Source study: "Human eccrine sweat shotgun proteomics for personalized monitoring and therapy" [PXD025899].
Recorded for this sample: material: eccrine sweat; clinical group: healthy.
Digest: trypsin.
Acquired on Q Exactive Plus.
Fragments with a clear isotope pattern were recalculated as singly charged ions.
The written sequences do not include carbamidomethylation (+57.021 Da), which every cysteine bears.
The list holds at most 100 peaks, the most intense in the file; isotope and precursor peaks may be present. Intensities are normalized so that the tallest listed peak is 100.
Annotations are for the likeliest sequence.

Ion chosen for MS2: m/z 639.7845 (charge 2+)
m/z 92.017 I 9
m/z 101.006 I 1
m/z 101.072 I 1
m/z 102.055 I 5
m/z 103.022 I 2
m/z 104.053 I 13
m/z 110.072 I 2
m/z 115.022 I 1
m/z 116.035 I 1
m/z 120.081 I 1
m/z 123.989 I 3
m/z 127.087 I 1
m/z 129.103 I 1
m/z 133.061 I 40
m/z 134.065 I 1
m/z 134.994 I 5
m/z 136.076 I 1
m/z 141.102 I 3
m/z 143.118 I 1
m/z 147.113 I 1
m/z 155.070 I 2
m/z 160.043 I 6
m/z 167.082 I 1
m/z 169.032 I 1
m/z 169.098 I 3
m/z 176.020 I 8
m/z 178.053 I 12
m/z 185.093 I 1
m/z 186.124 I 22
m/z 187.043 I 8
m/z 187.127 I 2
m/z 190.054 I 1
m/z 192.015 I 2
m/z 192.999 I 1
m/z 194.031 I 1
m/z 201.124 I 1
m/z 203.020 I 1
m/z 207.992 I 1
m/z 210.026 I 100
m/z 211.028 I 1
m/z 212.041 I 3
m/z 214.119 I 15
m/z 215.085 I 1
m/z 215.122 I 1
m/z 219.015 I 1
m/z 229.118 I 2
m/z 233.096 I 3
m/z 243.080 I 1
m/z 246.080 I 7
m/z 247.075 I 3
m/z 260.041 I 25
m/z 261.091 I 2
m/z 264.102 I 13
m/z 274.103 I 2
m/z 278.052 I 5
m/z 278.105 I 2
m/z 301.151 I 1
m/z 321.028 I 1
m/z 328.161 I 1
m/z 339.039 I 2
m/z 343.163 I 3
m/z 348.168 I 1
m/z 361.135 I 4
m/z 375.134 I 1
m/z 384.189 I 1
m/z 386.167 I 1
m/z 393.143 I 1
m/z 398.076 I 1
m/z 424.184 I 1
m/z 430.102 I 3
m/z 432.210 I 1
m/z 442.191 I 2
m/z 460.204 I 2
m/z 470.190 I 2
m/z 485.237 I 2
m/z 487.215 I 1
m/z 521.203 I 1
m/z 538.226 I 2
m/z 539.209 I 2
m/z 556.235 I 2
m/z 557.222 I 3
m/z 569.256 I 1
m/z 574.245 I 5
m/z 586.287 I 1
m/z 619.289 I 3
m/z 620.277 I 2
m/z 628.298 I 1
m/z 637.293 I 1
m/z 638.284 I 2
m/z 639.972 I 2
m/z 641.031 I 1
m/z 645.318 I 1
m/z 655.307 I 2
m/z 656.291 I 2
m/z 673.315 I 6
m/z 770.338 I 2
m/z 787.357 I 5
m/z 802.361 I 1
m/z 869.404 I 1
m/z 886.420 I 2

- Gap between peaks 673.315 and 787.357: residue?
  Observed difference: 114.042. Matching residue: asparagine (N). Residue mass: 114.043.

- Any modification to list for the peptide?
  No, none.

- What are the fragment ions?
  133.061 is y1; 264.102 is y2; 393.143 is y3; 214.119 is b2; 301.151 is b3; 574.245 is b6; 673.315 is b7; 787.357 is b8; 886.420 is b9; 116.035 is y1-NH3; 247.075 is y2-NH3; 375.134 is y3-H2O; 384.189 is b4-H2O; 442.191 is b5-NH3; 556.235 is b6-H2O; 557.222 is b6-NH3; 655.307 is b7-H2O; 656.291 is b7-NH3; 770.338 is b8-NH3; 869.404 is b9-NH3; 186.124 is a2; 645.318 is a7; 274.103 is int TGD; 343.163 is int NVE; 361.135 is int STGD; 386.167 is int GDVN; 102.055 is immonium E; 104.053 is immonium M; 134.065 is y1 13C; 187.127 is a2 13C; 215.122 is b2 13C

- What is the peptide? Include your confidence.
  1. NVSTGDVNVEMN - 99%

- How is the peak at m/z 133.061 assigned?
  Ion: y1. m/z: 133.061. Corresponds to the last residue (N), charge 1+.